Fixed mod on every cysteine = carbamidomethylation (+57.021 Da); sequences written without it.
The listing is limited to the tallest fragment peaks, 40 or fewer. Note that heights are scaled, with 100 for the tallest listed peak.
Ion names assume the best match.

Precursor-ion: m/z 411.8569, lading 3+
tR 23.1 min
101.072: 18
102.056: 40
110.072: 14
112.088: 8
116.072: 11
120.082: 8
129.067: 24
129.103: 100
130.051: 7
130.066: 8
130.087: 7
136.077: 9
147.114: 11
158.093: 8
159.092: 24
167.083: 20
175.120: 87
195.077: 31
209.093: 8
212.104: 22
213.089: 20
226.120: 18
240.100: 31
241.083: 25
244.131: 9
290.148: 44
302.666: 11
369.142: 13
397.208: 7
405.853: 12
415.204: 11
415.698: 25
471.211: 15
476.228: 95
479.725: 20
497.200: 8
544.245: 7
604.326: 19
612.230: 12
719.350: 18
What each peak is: 175.120 is y1, 290.148 is y2, 476.228 is y3, 604.326 is y4, 302.666 is y4^2, 719.350 is y5, 158.093 is y1-NH3, 415.204 is y6-H2O^2, 415.698 is y6-NH3^2, 479.725 is y7-H2O^2, 544.245 is y8-H2O^2, 240.100 is b2-H2O, 241.083 is b2-NH3, 369.142 is b3-H2O, 497.200 is b4-H2O, 612.230 is b5-H2O, 101.072 is a1, 405.853 is parent-H2O^3, 244.131 is internal DK, 102.056 is immonium E, 112.088 is immonium R-NH3, 159.092 is immonium W
Peptide: QEEQDKWDR [0.99]
Mods: none
Formula: C51H76N16O20
Monoisotopic mass: 1232.5422 Da
Error: +5.4 ppm
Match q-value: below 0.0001
Protein: Amino acid transporter (GNP1, Q59RL1)
Organism: Candida albicans
Neutral mass: 1232.549 Da
Order not fixed by the main ion series: Q1-Q4

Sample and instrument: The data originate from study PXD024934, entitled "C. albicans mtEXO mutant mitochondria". Biological source: Candida albicans. The sample: material: isolated mitochondria; extract: FASP trypsin digest. The sample was digested using trypsin. Spectra were acquired by HCD fragmentation; the instrument was LTQ Orbitrap Elite.